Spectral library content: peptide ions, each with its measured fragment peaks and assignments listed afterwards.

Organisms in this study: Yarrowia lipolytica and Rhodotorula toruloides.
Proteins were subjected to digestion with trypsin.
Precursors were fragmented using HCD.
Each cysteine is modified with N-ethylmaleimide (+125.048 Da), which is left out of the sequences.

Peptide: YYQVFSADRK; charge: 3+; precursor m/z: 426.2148
136.075 [100] = Imm-Y
723.377 [44] = y6
576.310 [42] = y5
120.080 [37] = Imm-F
299.138 [33] = a2
822.444 [24] = y7
467.243 [22] = y8-NH3^2+
466.750 [22] = y8-H2O^2+
288.202 [19]
292.128 [18] = int YQ
489.277 [16] = y4
110.071 [13]
557.284 [13] = y9^2+
200.138 [13] = int QV-CO
455.192 [12] = b3
203.120 [10]
362.192 [9] = y6^2+
415.215 [9]
303.213 [8] = y2
157.133 [8]
183.112 [8]
365.810 [8]
448.214 [7]
181.096 [7]
147.112 [7] = y1
327.133 [6] = b2
129.101 [6] = y1-H2O
475.755 [6] = y8^2+
418.240 [6] = y3
209.102 [6]
414.714 [6]
411.726 [6] = y7^2+
119.048 [5]
595.283 [5]
147.043 [5]
391.196 [5] = int YQV
182.128 [5]
228.133 [5] = int QV
130.086 [4] = y1-NH3
288.658 [4] = y5^2+
713.363 [4]
210.123 [4]
143.117 [4]
175.118 [4]
705.362 [4] = y6-H2O
402.705 [3]
581.269 [3]
158.099 [3]
554.260 [3] = b4
275.101 [3]
539.769 [3]
178.322 [3]
556.253 [3]
642.330 [3]
933.477 [3] = y8-NH3
559.288 [3] = y5-NH3
694.353 [3]
347.799 [3]
361.181 [2]
350.821 [2]
805.407 [2]
458.238 [2]
600.381 [2]
235.107 [2] = int FS
How sure: firm

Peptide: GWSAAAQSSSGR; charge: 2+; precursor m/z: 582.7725
921.439 [100] = y10
763.374 [69] = y8
692.338 [66] = y7
621.297 [53] = y6
216.114 [41] = a2
244.109 [40] = b2
834.410 [36] = y9
178.315 [33]
493.238 [26] = y5
331.141 [19] = b3
384.164 [17] = b4-H2O
775.585 [16]
263.103 [15]
413.377 [14]
132.080 [14]
302.099 [14]
674.321 [13] = y7-H2O
120.081 [11]
130.065 [10]
128.664 [10]
120.175 [8]
How sure: firm

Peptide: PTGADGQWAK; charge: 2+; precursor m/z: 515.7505
832.392 [100] = y8
933.441 [86] = y9
171.111 [50] = a2
860.444 [42]
199.106 [36] = b2
278.152 [34]
147.111 [31] = y1
178.322 [29]
129.101 [24] = y1-H2O
752.355 [22]
437.210 [19]
110.070 [19]
736.358 [19]
931.478 [18]
143.117 [17]
789.405 [16]
130.086 [15] = y1-NH3
506.746 [14] = prec-H2O^2+
546.326 [13]
506.250 [13]
706.299 [12]
218.150 [12] = y2
175.116 [12]
609.260 [12] = b7-H2O
442.190 [12] = b5
395.203 [12]
941.674 [12]
404.224 [12] = y3
943.410 [11]
534.199 [11]
334.659 [10]
159.090 [9] = Imm-W
210.123 [9]
How sure: firm